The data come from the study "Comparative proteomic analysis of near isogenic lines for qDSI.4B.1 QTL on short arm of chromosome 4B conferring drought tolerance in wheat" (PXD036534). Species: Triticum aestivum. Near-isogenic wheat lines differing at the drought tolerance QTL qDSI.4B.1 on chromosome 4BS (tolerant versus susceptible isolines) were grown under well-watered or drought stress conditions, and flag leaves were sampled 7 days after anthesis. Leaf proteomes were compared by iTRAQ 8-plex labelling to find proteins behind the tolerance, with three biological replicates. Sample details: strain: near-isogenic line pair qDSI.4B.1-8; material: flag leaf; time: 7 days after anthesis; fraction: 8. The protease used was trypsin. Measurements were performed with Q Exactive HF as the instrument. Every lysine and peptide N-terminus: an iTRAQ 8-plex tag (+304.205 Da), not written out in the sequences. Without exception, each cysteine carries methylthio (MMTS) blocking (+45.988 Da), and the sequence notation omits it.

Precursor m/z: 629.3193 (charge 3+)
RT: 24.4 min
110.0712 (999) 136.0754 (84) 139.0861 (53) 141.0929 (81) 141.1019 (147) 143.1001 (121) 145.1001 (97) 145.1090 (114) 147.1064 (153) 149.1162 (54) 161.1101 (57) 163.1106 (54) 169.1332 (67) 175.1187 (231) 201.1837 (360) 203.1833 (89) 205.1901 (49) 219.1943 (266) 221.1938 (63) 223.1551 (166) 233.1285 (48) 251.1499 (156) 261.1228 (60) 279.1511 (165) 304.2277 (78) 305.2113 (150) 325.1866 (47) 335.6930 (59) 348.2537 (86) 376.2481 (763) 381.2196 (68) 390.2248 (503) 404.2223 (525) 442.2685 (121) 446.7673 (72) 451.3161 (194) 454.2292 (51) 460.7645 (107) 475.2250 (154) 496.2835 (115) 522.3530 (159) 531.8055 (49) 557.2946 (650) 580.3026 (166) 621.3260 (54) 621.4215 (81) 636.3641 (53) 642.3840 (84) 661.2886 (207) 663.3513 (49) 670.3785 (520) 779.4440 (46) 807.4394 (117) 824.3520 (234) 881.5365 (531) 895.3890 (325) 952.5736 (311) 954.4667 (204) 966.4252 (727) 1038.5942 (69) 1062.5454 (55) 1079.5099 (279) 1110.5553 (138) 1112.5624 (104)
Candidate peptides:
- HDLHIAAYGEGNER (0.99)
Backbone bonds with an ion: 10 of 13 | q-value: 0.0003 | Order not fixed by the main ion series: G9-E10, G11-E13
Labelled peaks: 175.1187 y1, 475.2250 y4, 661.2886 y6, 824.3520 y7, 895.3890 y8, 966.4252 y9, 1079.5099 y10, 442.2685 b1, 557.2946 b2, 279.1511 b2++, 670.3785 b3, 335.6930 b3++, 807.4394 b4, 404.2223 b4++, 460.7645 b5++, 496.2835 b6++, 531.8055 b7++, 642.3840 a3, 779.4440 a4, 223.1551 internal LH-CO, 251.1499 internal LH, 110.0712 immonium H, 136.0754 immonium Y, 305.2113 cleaved tag